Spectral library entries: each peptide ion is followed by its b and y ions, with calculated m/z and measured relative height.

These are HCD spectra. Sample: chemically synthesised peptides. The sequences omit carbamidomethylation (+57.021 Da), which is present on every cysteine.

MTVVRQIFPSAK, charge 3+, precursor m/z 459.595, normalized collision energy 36
402.235	100.00 y4
218.150	64.50 y2
147.113	62.94 y1
623.369	34.16 y11^2
572.846	34.01 y10^2
305.182	30.62 y3
549.303	22.80 y5
523.311	20.45 y9^2
233.095	19.19 b2
828.476	11.84 b7
587.333	6.94 b5
1045.615	6.25 y9
332.164	5.37 b3
473.777	4.68 y8^2
662.387	4.47 y6
946.547	3.49 y8
201.621	3.40 y4^2
790.446	2.07 y7
975.544	1.54 b8
431.232	1.42 b4

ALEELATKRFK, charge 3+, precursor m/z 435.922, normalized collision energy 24
561.319	100.00 y9^2
617.861	18.49 y10^2
185.128	9.97 b2
496.798	9.18 y8^2
432.277	3.78 y7^2
750.462	1.36 y6
679.425	1.21 y5
375.735	0.91 y6^2
578.377	0.66 y4
314.171	0.65 b3
863.546	0.60 y7
450.282	0.47 y3
340.216	0.40 y5^2
443.214	0.38 b4
294.181	0.35 y2
147.113	0.28 y1
992.589	0.14 y8
556.298	0.14 b5
289.692	0.06 y4^2

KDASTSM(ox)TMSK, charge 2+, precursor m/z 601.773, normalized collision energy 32
147.113	100.00 y1
1074.444	72.95 y10
959.417	44.30 y9
1056.434	41.04 b10
234.145	39.19 y2
244.129	32.89 b2
888.380	30.47 y8
466.233	25.71 y4
700.300	25.62 y6
801.348	22.95 y7

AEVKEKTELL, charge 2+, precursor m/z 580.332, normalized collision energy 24
480.292	100.00 y8^2
245.186	69.73 y2
514.785	67.53 b9^2
201.087	39.94 b2
860.509	34.42 y7
132.102	29.17 y1
300.155	26.03 b3
732.414	25.32 y6
959.577	16.20 y8
603.371	10.80 y5
430.758	9.53 y7^2
544.814	7.90 y9^2
685.388	7.86 b6
786.436	5.26 b7

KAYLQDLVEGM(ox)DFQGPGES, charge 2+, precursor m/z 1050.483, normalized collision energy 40
389.167	100.00 y4
719.372	42.68 b6
446.188	38.04 y5
476.287	30.57 b4
363.203	30.35 b3
832.456	26.32 b7
604.345	23.63 b5
931.525	23.45 b8
292.114	11.55 y3
200.139	10.22 b2
1060.567	8.70 b9
574.247	6.98 y6
106.050	5.93 y1
1117.589	4.57 b10

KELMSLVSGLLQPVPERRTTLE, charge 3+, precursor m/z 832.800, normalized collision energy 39
148.060	100.00 y1
998.065	99.04 y18^2
258.145	73.14 b2
371.229	64.61 b3
1063.586	57.33 y19^2
1120.128	51.45 y20^2
848.473	41.76 y15^2
954.549	35.56 y17^2
775.442	33.27 y6
898.007	30.93 y16^2
502.269	24.35 b4
599.333	23.29 y10^2
261.145	18.97 y2
619.341	18.72 y5
804.957	16.85 y14^2
388.225	13.22 y6^2

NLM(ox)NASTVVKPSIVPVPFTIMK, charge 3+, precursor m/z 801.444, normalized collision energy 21
932.527	100.00 y8
1088.099	49.61 y20^2
922.042	48.90 y17^2
736.406	43.12 y6
1014.582	39.58 y19^2
735.903	37.40 b14^2
466.767	32.81 y8^2
728.933	31.96 y13^2
560.250	29.27 b5
228.134	27.83 b2
664.886	27.37 y12^2
375.170	20.23 b3
946.466	19.13 b9
686.369	15.94 b13^2
878.526	15.92 y16^2
778.468	15.30 y14^2
957.560	15.27 y18^2
1328.765	14.75 y12
1031.596	10.96 y9
516.302	9.41 y9^2
828.002	9.39 y15^2
847.398	8.18 b8
489.213	7.56 b4
647.282	6.34 b6
1470.798	5.37 b14
1074.561	4.69 b10
784.429	3.49 b15^2
748.329	3.25 b7
629.827	3.00 b12^2
1371.730	2.45 b13
1144.680	2.44 y10
586.311	2.39 b11^2
537.784	2.21 b10^2
833.963	2.09 b16^2
835.475	2.02 y7
278.153	1.95 y2
368.707	1.53 y6^2
1231.712	1.36 y11
147.113	1.26 y1
882.490	1.02 b17^2
1456.860	0.64 y13
1258.646	0.51 b12
391.237	0.47 y3
639.353	0.41 y5
492.285	0.39 y4

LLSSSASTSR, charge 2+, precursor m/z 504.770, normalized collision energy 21
782.364	100.00 y8
227.175	44.65 b2
695.332	12.67 y7
608.300	9.71 y6
521.268	8.51 y5
314.207	7.77 b3
450.231	7.06 y4
391.686	6.42 y8^2
895.448	4.89 y9
448.228	3.63 y9^2
488.271	2.07 b5
559.309	1.89 b6
401.239	1.36 b4
363.199	1.35 y3
262.151	0.77 y2
646.341	0.56 b7
175.119	0.42 y1